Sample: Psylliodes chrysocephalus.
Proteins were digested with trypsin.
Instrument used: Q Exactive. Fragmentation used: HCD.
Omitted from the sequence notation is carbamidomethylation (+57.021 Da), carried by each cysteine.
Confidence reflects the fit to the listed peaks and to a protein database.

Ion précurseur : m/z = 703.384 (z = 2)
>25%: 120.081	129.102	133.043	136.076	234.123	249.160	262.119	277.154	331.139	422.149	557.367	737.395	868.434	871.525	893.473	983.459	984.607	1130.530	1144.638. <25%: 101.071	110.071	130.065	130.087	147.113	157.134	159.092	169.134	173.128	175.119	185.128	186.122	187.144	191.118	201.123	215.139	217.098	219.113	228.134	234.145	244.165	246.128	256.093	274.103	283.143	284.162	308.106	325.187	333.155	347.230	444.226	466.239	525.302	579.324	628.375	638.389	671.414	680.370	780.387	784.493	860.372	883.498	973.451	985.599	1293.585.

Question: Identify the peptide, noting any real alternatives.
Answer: NFCISINPLISK - fairly confident, 90%

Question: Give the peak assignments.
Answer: 120.081 immonium F, 129.102 y1-H2O, 130.087 y1-NH3, 133.043 immonium C(cam), 147.113 y1, 234.123 a2, 234.145 y2, 262.119 b2, 325.187 int INP, 347.230 y3, 422.149 b3, 557.367 y5, 671.414 y6, 784.493 y7, 871.525 y8, 984.607 y9, 1144.638 y10
Likely interfering peptide: LYFDMGTLYQR/2 at m/z 703.84, with 175.119 y1, 277.154 b2, 466.239 y3, 579.324 y4, 680.370 y5, 737.395 y6, 868.434 y7, 983.459 y8, 1130.530 y9, 1293.585 y10